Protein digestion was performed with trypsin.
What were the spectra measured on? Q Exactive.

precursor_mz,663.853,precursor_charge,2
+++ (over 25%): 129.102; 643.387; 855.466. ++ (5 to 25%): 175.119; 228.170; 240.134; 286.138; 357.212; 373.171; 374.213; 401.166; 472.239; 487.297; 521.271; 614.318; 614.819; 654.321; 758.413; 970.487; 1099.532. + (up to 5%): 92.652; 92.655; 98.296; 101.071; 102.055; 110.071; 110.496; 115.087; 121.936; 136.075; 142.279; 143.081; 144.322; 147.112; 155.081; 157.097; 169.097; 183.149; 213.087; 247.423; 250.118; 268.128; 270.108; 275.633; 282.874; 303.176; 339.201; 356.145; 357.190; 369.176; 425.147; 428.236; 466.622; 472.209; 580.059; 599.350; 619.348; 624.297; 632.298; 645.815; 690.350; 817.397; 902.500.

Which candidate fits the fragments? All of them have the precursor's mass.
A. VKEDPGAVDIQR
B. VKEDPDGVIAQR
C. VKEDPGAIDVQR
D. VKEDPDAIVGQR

VKEDPDGVIAQR, labeled B.

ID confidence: 0.99
Peak assignments:
m/z 101.071: Q immonium
m/z 102.055: E immonium
m/z 129.102: internal GV-CO
m/z 157.097: internal GV
m/z 175.119: y1
m/z 213.087: internal DP
m/z 228.170: b2
m/z 270.108: internal PDG
m/z 303.176: y2
m/z 339.201: b3-H2O
m/z 357.190: y3-NH3
m/z 357.212: b3
m/z 369.176: internal PDGV
m/z 373.171: internal KED
m/z 374.213: y3
m/z 428.236: y8 2+
m/z 472.239: b4
m/z 487.297: y4
m/z 614.318: y11 2+
m/z 614.819: y11 2+ isotope
m/z 643.387: y6
m/z 758.413: y7
m/z 855.466: y8
m/z 970.487: y9
m/z 1099.532: y10